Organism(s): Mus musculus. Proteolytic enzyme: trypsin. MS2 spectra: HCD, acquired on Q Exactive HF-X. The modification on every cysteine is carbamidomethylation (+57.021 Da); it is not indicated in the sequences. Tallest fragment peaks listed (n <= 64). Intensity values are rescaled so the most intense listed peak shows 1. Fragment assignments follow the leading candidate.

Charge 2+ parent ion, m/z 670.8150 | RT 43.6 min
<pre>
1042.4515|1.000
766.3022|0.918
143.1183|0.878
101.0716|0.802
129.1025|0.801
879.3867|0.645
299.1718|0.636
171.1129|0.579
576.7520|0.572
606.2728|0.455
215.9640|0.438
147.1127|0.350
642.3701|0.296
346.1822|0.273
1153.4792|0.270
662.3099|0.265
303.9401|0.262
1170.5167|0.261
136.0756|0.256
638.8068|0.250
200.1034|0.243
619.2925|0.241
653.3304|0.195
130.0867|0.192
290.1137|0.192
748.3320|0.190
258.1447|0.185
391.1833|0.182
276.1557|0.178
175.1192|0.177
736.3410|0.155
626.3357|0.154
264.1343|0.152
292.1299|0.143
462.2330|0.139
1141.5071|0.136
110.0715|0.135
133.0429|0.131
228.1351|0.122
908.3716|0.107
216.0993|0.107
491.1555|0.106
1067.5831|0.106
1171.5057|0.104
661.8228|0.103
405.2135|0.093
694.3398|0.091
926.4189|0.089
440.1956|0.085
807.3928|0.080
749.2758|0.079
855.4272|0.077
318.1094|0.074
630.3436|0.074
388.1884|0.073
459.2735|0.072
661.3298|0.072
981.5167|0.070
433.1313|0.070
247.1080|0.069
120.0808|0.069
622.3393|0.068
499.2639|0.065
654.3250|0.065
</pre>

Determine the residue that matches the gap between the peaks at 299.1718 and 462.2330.
Gap: 163.0612 | Match: tyrosine (Y) | Residue mass: 163.0633

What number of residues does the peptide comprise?
11 residues long.

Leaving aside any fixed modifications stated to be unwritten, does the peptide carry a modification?
No, none to report.

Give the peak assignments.
147.11 y1, 276.16 y2, 391.18 y3, 606.27 y5, 766.30 y6, 879.39 y7, 440.20 y7(2+), 1042.45 y8, 1170.52 y9, 171.11 b2, 299.17 b3, 462.23 b4, 129.10 y1-18, 130.09 y1-17, 258.14 y2-18, 749.28 y6-17, 1153.48 y9-17, 576.75 y9-18(2+), 143.12 a2, 216.10 int SQ, 228.14 int VQ, 264.13 int QY-28, 292.13 int QY, 405.21 int QYL, 491.16 int CSQD, 101.07 immonium Q, 133.04 immonium C(cam), 136.08 immonium Y

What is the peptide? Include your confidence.
AVQYLCSQDEK [confident, 99%]

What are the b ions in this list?
b2, b3 and b4.

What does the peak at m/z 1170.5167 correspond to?
The peak at m/z 1170.5167 is assigned to y9, which represents the last 9 residues (QYLCSQDEK), charge 1+.